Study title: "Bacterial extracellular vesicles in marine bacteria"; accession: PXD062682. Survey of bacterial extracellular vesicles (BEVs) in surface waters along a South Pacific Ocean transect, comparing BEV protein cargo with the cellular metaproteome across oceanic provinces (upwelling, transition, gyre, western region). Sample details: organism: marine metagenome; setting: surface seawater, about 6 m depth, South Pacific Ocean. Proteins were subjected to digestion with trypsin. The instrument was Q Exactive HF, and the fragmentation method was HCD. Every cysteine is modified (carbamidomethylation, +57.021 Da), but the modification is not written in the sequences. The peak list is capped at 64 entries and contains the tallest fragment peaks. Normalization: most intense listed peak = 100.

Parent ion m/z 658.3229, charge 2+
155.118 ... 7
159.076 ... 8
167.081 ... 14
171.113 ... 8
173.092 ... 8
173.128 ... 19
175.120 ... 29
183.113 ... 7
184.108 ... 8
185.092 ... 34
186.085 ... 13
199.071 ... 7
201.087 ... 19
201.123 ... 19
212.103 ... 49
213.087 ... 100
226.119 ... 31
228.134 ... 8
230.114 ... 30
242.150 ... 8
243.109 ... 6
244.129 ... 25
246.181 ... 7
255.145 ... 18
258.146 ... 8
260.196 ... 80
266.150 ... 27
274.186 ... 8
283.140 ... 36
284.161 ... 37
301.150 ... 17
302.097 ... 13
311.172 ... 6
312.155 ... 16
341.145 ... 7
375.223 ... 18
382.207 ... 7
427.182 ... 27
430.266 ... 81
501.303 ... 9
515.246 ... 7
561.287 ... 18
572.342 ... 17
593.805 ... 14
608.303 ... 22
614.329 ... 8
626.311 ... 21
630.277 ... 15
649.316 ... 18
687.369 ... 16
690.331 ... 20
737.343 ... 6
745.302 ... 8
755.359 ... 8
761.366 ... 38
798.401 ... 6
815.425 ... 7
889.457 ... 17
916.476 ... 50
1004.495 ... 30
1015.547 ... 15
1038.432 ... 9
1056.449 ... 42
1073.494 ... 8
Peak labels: 260.20 = y2, 375.22 = y3, 561.29 = y5, 690.33 = y6, 761.37 = y7, 889.46 = y8, 1004.50 = y9, 213.09 = b2, 312.16 = b3, 427.18 = b4, 626.31 = b6, 755.36 = b7, 1056.45 = b10, 608.30 = b6-18, 737.34 = b7-18, 1038.43 = b10-18, 185.09 = a2, 284.16 = a3, 649.32 = precursor-18^2, 173.09 = int(AE-28), 201.09 = int(AE), 244.13 = int(DK), 302.10 = int(ADD)
Rank 1: [Delta:H(2)C(2)]-EGVDKAEADDIK
Est. probability: 85%
Precursor error: +0.7 ppm
Intensity explained: 48%
Cleavages seen: 8 of 11
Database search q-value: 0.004
Observed mass: 1314.631 Da
Order not shown by the fragments: E1-G2, A8-D9, I11-K12